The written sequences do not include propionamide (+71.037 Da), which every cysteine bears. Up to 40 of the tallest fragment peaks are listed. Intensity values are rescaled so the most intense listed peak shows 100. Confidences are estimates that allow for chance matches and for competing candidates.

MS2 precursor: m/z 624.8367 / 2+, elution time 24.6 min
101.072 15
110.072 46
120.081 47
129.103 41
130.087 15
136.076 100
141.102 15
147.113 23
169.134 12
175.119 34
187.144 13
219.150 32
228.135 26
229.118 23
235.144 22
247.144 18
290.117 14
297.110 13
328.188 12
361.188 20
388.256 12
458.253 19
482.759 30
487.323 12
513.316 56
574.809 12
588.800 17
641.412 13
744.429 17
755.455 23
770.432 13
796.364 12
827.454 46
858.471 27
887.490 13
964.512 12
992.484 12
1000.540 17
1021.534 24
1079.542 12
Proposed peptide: AGVYNEQVQIK
Confidence: 99%
PTMs: none
Theoretical neutral mass: 1247.6510 Da
Matched intensity: 33%
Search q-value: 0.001
Neutral mass: 1247.659 Da
What each peak is:
  147.113 y_1
  388.256 y_3
  487.323 y_4
  744.429 y_6
  858.471 y_7
  1021.534 y_8
  228.135 b_3
  129.103 y_1-H2O
  130.087 y_1-NH3
  101.072 a_2
  136.076 imm Y

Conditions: The protein sample was treated with trypsin for digestion. Acquired on Q Exactive.